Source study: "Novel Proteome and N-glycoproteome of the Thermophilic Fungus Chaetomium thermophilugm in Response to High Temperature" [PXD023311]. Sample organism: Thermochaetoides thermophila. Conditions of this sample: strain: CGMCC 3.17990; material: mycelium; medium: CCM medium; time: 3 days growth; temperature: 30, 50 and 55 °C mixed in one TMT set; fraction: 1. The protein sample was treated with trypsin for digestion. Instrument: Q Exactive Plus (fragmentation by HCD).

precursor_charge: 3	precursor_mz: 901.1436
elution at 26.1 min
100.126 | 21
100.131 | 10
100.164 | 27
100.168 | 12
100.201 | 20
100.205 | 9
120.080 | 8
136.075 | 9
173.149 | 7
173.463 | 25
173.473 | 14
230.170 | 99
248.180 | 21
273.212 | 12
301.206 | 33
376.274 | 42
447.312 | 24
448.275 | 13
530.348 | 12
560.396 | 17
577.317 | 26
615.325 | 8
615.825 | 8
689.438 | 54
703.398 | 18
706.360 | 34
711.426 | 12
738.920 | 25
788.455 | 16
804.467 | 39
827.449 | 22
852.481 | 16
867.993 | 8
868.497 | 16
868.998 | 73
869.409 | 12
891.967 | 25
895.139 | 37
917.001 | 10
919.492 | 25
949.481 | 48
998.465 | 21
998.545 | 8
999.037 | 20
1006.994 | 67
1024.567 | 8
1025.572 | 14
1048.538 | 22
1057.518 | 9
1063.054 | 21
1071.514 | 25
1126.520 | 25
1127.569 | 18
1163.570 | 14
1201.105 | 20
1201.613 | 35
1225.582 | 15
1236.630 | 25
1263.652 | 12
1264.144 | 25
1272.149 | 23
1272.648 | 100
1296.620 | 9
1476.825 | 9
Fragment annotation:
y1 +K[TMT6plex] 376.27
y2 +A 447.31
y3 +L 560.40
y4 +E 689.44
y5 +D 804.47
y6 +D 919.49
y7 +E 1048.54
y8^2 +K[TMT6plex] 703.40
y9 +A 1476.83
y9^2 738.92
y10^2 +V 788.46
y11^2 +Q 852.48
y12^2 +E 917.00
y14^2 +EY 1063.05
y15^2 +E 1127.57
y16^2 +F 1201.11
b1 +[TMT6plex]-A 301.21
b2 +F 448.28
b3 +E 577.32
b4 +E 706.36
b6 +YE 998.47
b7 +Q 1126.52
b8 +V 1225.58
b9 +A 1296.62
b10^2 +K[TMT6plex] 827.45
b11^2 +E 891.97
b12^2 +D 949.48
b13^2 +D 1006.99
b14^2 +E 1071.51
b16^2 +LA 1163.57
a1 273.21
precursor-H2O^3 895.14
F immonium 120.08
Y immonium 136.08
tag ion 230.17
y16^2 13C 1201.61
Match: [TMT6plex]-AFEEYEQVAK[TMT6plex]EDDELAK[TMT6plex]
Est. probability: 99%
Other possibilities: none
Mods: a TMT 6/10/11-plex tag on the N-terminus, a TMT 6/10/11-plex tag on K10 and a TMT 6/10/11-plex tag on K17
Formula: C112[13C]12H192N23[15N]3O40
Precursor error: -0.5 ppm
Intensity explained: 63%
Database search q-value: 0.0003
From protein: Uncharacterized protein (CTHT_0041100, G0SA59)
Protein positions: 233-249
Taxon: Chaetomium thermophilum
Precursor neutral mass: 2700.409 Da